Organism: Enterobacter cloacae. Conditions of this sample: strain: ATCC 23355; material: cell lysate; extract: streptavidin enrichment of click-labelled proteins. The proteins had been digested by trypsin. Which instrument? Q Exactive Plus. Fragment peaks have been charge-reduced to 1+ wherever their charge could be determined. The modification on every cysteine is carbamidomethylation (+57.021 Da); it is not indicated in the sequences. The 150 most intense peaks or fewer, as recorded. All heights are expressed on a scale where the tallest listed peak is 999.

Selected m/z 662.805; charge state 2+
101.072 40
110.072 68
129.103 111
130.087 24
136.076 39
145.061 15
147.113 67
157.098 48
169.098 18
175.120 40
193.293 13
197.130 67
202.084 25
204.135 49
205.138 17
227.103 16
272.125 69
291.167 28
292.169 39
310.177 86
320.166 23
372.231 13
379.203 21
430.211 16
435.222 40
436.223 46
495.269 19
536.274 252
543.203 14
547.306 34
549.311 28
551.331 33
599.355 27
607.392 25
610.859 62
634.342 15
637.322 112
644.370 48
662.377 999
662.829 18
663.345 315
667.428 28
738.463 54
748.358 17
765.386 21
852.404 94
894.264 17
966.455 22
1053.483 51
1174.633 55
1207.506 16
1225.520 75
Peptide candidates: {"VGDSNSQTPEYK": "firm, 99%"}
Modified residues: none; Matched intensity: 29%; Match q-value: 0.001; Cleavage: one end was not made by the enzyme; Stretches of unproven order: V1-G2, N5-S6, P9-E10
Annotation:
mz,ion
101.07,imm(Q)
129.10,a2
130.09,y1-NH3
136.08,imm(Y)
147.11,y1
157.10,b2
202.08,int SN
227.10,int PE
272.13,b3
310.18,y2
536.27,y4
543.20,b6-NH3
637.32,y5
748.36,y6-NH3
765.39,y6
966.46,y8
1053.48,y9